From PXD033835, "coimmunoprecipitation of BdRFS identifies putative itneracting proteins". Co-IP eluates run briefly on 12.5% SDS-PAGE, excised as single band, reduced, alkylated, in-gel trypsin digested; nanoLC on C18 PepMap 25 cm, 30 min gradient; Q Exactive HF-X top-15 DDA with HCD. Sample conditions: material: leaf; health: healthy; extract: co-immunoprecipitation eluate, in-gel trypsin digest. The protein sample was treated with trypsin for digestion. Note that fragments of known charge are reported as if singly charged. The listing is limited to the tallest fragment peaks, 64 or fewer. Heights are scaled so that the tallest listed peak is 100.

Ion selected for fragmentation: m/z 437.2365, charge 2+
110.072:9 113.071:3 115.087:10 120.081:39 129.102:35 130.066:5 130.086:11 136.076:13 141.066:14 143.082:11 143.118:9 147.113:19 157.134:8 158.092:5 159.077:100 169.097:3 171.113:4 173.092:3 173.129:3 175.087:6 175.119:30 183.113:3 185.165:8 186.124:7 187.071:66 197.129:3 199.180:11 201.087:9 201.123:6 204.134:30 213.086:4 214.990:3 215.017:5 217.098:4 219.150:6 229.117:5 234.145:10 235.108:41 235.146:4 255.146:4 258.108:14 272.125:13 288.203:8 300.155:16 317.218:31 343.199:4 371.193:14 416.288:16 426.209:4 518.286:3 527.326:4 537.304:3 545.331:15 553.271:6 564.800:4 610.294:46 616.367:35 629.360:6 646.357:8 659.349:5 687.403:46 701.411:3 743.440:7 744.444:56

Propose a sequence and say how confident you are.
DAAAEVLGK
Probability correct: 99%

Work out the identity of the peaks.
mz,ion
159.077,a2+
187.071,b2+
687.403,y7+
129.102,y1-H2O+
616.367,y6+
317.218,y3+
204.134,y2+
147.113,y1+
416.288,y4+
300.155,int AEV
545.331,y5+
371.193,int AAEV
258.108,b3+
272.125,int AAE
130.086,y1-NH3+
143.082,int AA
115.087,int AA-CO
143.118,int LG-CO
201.087,int AE
186.124,y2-H2O+
201.123,int EV-CO
229.117,int EV
171.113,int LG
173.092,int AE-CO

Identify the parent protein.
Clp R domain-containing protein (LOC100844920, I1H7G8), residues 139 to 147.

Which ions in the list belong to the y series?
y1, y2, y3, y4, y5, y6 and y7.

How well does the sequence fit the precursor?
Against the calculated m/z of 437.2374, the error is -2.2 ppm.

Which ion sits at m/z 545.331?
The ion y5+ accounts for m/z 545.331: the last 5 residues (EVLGK), charge 1+.